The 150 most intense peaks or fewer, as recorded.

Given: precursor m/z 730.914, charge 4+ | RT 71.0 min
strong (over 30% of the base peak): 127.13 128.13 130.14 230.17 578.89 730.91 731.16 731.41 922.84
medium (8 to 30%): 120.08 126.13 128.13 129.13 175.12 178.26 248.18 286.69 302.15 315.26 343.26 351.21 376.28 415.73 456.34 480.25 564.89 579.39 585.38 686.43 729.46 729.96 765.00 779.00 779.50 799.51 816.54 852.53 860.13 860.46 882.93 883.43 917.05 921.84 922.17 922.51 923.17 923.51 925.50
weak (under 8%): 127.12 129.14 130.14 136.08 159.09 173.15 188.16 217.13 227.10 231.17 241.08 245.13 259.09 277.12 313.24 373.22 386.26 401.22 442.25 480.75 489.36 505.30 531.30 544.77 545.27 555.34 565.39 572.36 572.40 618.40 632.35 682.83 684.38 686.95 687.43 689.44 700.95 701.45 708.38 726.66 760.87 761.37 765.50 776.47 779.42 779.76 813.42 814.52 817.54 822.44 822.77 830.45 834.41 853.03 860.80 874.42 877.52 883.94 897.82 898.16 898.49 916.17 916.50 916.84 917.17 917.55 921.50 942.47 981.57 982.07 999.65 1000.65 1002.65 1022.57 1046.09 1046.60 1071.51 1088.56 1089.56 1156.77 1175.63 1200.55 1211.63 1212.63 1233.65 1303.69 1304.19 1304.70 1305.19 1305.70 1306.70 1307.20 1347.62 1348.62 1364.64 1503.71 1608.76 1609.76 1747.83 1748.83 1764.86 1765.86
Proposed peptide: (+229.16)-LIETLK(+229.16)PFGVFEEEEELQRR, probability 0.99
Modifications: a TMT 6/10/11-plex tag on the N-terminus and a TMT 6/10/11-plex tag on K6
Chemical formula: C127[13C]8H216N30[15N]2O39
Calculated monoisotopic mass: 2919.6112 Da
Precursor neutral mass: 2919.627 Da
Residues the ladder does not order: G9-V10, L17-R19
Marked peaks: precursor++++ isotope 731.16, precursor++++ 730.91, precursor++++ 2nd isotope 731.41, intact tag 230.17, b6++ 578.89, tag reporter 127.13, tag reporter 130.14, tag reporter 128.13, y14++ 882.93, tag reporter 129.13, y14++ isotope 883.43, tag reporter 126.13, y1 175.12, tag reporter 128.13, b6++ isotope 579.39, b10++ 779.00, b1 343.26, b4 686.43, F immonium 120.08, b3 585.38, b10++ isotope 779.50, b5 799.51, b2 456.34, y6++ 415.73, y19+++ isotope 860.46, a1 315.26, y5++ 351.21, y4++ 286.69, b12++ 917.05, y7++ 480.25, y19+++ 860.13, int(PFG) 302.15, b11++ 852.53, y10-NH3 1347.62, y8++ 544.77, y8-NH3 1071.51, y7-NH3 942.47, y6-NH3 813.42, tag reporter 127.12, tag reporter 129.14, b19+++ 916.17, tag reporter 130.14, y4-NH3 555.34, b8++ isotope 701.45, b12++ isotope 917.55, y5-NH3 684.38, b19+++ isotope 916.50, y17+++ isotope 779.76, int(PF-CO) 217.13, b13++ 981.57, y14++ 2nd isotope 883.94, b8++ 700.95, y9-NH3 1200.55, b19+++ 2nd isotope 916.84, y3-NH3 442.25, y18+++ isotope 822.77, b11++ isotope 853.03, y14-NH3 1747.83, y19+++ 2nd isotope 860.80, y12++ 760.87, y18+++ 822.44, b13++ isotope 982.07, y17+++ 779.42, int(EE-H2O) 241.08, y10 1364.64, y14 1764.86, int(EE) 259.09, precursor-NH3++++ 726.66, int(PF) 245.13, intact tag isotope 231.17, y14-NH3 isotope 1748.83, int(PFGV) 401.22, y8++ isotope 545.27, y7++ isotope 480.75, y12++ isotope 761.37, int(TLK(+229.16)) 572.40, b6 1156.77, y13++ 834.41, y10++ 682.83, b14++ 1046.09, y4 572.36, int(FE) 277.12, b19+++ 3rd isotope 917.17, y12-NH3 1503.71, y10-NH3 isotope 1348.62, b14++ isotope 1046.60, y14 isotope 1765.86, y14-NH3++ 874.42, b4 isotope 687.43, y6 830.45

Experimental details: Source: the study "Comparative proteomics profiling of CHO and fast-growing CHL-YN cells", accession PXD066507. Source species: Cricetulus griseus. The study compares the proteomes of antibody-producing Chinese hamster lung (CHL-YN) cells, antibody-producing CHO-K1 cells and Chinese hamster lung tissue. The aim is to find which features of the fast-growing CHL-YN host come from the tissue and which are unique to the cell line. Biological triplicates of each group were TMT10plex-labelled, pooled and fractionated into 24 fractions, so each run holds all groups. Conditions of this sample: tmt channels: CHO-K1-IgG cells, CHL-YN-IgG cells, lung tissue (triplicates); fraction: 12. The protease used was trypsin. The mass spectrometer used was Orbitrap Fusion Lumos, with HCD as the fragmentation method.